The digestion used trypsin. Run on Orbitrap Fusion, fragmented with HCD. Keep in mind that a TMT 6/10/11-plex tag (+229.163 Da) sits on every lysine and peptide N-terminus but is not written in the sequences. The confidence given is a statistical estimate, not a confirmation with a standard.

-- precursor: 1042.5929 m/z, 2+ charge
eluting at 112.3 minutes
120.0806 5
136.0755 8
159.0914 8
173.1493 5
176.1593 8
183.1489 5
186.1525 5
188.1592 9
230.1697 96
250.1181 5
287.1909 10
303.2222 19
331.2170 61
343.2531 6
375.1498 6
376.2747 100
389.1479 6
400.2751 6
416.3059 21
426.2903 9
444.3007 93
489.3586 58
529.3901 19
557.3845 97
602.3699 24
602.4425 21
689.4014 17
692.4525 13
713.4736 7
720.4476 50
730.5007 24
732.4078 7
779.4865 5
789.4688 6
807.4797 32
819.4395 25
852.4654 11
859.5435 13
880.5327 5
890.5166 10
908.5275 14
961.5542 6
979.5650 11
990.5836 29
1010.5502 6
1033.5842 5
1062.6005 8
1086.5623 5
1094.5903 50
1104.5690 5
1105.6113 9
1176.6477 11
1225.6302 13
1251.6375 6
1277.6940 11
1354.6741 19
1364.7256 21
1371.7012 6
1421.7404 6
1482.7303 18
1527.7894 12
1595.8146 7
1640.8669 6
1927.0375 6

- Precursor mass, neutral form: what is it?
  2083.171 Da [(m/z − 1.00728) × 2].

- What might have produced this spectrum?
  {"TLLYSTADMEQIIK": "very strong, 99%"}

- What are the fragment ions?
  136.0755 immonium Y
230.1697 intact tag
303.2222 a1+
331.2170 b1+
375.1498 STAD internal
376.2747 y1+
389.1479 MEQ internal
416.3059 a2+
426.2903 b2-H2O+
444.3007 b2+
489.3586 y2+
529.3901 a3+
557.3845 b3+
602.4425 y3+
692.4525 a4+
713.4736 y4-NH3+
720.4476 b4+
730.5007 y4+
779.4865 a5+
789.4688 b5-H2O+
807.4797 b5+
859.5435 y5+
880.5327 a6+
890.5166 b6-H2O+
908.5275 b6+
961.5542 b7-H2O+
979.5650 b7+
990.5836 y6+
1033.5842 parent-H2O++
1094.5903 b8+
1105.6113 y7+
1176.6477 y8+
1225.6302 b9+
1277.6940 y9+
1354.6741 b10+
1364.7256 y10+
1482.7303 b11+
1527.7894 y11+
1595.8146 b12+
1640.8669 y12+

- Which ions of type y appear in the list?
  y1, y2, y3, y4, y5, y6, y7, y8, y9, y10, y11 and y12.